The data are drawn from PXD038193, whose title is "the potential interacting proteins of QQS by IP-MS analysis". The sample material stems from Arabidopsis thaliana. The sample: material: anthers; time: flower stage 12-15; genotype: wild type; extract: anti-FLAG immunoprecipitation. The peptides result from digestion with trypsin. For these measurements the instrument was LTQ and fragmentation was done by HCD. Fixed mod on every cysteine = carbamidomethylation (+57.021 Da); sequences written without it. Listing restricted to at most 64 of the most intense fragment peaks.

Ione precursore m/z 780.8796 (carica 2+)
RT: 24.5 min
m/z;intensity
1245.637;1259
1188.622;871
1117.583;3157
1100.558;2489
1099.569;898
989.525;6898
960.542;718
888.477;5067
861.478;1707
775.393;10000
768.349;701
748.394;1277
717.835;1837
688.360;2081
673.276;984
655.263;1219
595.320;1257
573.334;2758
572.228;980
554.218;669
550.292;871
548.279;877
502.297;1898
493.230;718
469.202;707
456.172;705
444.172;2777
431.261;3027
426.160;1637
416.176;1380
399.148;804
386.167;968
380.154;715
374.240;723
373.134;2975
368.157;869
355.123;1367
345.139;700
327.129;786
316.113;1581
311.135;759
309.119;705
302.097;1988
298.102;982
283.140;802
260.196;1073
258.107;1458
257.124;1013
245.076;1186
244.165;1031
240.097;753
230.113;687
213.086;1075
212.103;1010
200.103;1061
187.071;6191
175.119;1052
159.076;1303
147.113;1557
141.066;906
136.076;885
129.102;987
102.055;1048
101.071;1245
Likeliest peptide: ADEGAQTISDAAGNLK [99%]
Elemental formula: C63H105N19O27; Matched intensity: 81%; Cleavages seen: 14 of 15; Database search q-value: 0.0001; Precursor neutral mass: 1559.745 Da; Order taken from the database: A1-D2
Annotation: imm Q = 101.071, imm E = 102.055, y1-H2O = 129.102, y1 = 147.113, a2 = 159.076, b2 = 187.071, internal-AQ = 200.103, internal-QT-H2O = 212.103, internal-QT = 230.113, internal-EGA-H2O = 240.097, internal-DE = 245.076, internal-GAQ = 257.124, internal-EGA = 258.107, y2 = 260.196, b3-H2O = 298.102, internal-DEG = 302.097, b3 = 316.113, a4 = 345.139, b4-H2O = 355.123, b4 = 373.134, y3 = 374.240, internal-EGAQ = 386.167, a5 = 416.176, b5-H2O = 426.160, y4 = 431.261, b5 = 444.172, y5 = 502.297, y11-H2O^2 = 550.292, b6-H2O = 554.218, b6 = 572.228, y6 = 573.334, b7-H2O = 655.263, b7 = 673.276, y7 = 688.360, b8-H2O = 768.349, y8 = 775.393, y9 = 888.477, y10 = 989.525, y11-H2O = 1099.569, y11-NH3 = 1100.558, y11 = 1117.583, y12 = 1188.622, y13 = 1245.637